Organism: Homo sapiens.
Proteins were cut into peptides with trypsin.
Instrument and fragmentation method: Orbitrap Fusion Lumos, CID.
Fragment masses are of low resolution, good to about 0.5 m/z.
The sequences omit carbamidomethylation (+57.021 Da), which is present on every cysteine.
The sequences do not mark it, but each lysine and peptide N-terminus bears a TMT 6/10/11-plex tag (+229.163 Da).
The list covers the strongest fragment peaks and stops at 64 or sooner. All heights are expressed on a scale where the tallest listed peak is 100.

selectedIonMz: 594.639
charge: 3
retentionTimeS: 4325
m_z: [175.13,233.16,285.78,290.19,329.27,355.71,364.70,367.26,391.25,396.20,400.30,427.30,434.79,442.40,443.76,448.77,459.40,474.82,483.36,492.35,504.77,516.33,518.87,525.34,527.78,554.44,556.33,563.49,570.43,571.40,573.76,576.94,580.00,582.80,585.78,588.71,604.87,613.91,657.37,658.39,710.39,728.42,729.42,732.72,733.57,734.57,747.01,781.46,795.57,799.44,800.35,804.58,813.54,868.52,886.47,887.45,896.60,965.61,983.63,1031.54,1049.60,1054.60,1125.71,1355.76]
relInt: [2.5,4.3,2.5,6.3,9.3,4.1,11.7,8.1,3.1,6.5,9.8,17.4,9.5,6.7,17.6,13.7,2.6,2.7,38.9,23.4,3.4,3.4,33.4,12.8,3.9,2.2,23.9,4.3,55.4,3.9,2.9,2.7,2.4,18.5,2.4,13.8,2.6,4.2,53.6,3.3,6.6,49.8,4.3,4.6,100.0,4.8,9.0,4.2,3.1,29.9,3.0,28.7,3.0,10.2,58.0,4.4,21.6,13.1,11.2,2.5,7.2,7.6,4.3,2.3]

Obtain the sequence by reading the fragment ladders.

The precursor at m/z 594.639 with charge 3+ has a neutral mass of 1780.895 Da.

y ions, from the C-terminus, starting at water plus a proton (19.018):
y1 175.13: +156.11 = R
y2 290.19: +115.06 = D
y3 427.30: +137.11 = H
y4 556.33: +129.03 = E
y5 657.37: +101.04 = T
y6 728.42: +71.05 = A
y7 799.44: +71.02 = A
y8 886.47: +87.03 = S
y9 1049.60: +163.13 = Y
What remains between the final y ion and the whole peptide (MH+)? 732.30 = residues left unassigned

b-ion ladder, read starting at the N-terminus, from a single proton (1.007):
b1 329.27: +328.26 = V with the terminal +229.16
b2 442.40: +113.13 = L/I
b3 570.43: +128.03 = Q
b4 733.57: +163.14 = Y
b5 896.60: +163.03 = Y
b6 983.63: +87.03 = S
b7 1054.60: +70.97 = A
b8 1125.71: +71.11 = A
b10 1355.76: +230.05 = possibly D + D, or E + T, or M + V
Mass difference, last b ion to MH+ minus H2O: 408.13 = residues left unassigned

matched_peptide = VLQYYSAATEHDR; calculated_mass = 1780.895 Da. The ladders do not distinguish L from I.

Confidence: firm, 99%
Explained peaks:
175.13 y1
290.19 y2
329.27 b1
355.71 y6-H2O²⁺
364.70 y6²⁺
367.26 b4²⁺
391.25 y7-H2O²⁺
400.30 y7²⁺
427.30 y3
434.79 y8-H2O²⁺
442.40 b2
443.76 y8²⁺
448.77 b5²⁺
483.36 b6-H2O²⁺
492.35 b6²⁺
516.33 y9-H2O²⁺
518.87 b7-H2O²⁺
525.34 y9²⁺
527.78 b7²⁺
554.44 b8-H2O²⁺
556.33 y4
563.49 b8²⁺
570.43 b3
571.40 b3+i
588.71 p-H2O³⁺
604.87 b9-H2O²⁺
613.91 b9²⁺
657.37 y5
658.39 y5+i
710.39 y6-H2O
728.42 y6
729.42 y6+i
733.57 b4
734.57 b4+i
747.01 b11²⁺
781.46 y7-H2O
795.57 b12-H2O²⁺
799.44 y7
800.35 y7+i
804.58 b12²⁺
868.52 a5 or y8-H2O
886.47 y8
887.45 y8+i
896.60 b5
965.61 b6-H2O
983.63 b6
1031.54 y9-H2O
1049.60 y9
1054.60 b7
1125.71 b8
1355.76 b10